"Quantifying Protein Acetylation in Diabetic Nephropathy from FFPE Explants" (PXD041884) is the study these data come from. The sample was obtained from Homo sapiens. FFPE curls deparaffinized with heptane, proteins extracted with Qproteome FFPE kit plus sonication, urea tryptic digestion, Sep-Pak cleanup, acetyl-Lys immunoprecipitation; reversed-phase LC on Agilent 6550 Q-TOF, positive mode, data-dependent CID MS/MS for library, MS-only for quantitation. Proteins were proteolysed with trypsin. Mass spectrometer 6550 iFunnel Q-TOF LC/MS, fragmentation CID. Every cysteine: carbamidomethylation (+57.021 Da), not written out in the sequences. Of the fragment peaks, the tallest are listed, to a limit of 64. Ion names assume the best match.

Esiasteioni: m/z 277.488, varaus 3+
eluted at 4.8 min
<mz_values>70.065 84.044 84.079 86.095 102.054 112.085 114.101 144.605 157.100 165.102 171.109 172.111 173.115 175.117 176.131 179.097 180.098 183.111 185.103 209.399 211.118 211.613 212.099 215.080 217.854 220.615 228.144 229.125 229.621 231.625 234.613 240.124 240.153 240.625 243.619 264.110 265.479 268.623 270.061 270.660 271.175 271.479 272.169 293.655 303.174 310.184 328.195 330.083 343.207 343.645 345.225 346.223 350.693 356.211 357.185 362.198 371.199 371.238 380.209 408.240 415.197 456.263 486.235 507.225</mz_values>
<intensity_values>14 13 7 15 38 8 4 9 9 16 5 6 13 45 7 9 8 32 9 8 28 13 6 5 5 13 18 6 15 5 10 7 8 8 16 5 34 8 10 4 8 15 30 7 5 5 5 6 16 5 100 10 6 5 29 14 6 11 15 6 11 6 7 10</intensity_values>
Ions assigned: imm. E-18 (84.04); imm. L/I (86.10); imm. E (102.05); imm. R-17 (112.09); y2^2 (144.61); y3^2 (173.12); y1 (175.12); b3^2 (179.10); b2-17 (211.12); b2 (228.14); y4-17^2 (229.13); b4-18^2 (234.61); b4^2 (243.62); y2-17 (271.18); y3-17 (328.20); y3 (345.23); b3 (357.19); y6-18^2 (371.20); y6^2 (380.21); y4-18 (456.26); b4 (486.24)
Shortlist: {"AREEGIR": 0.65, "AREEGLR": 0.30}
Mass alone cannot separate the I and L versions.
Neutral mass: 829.442 Da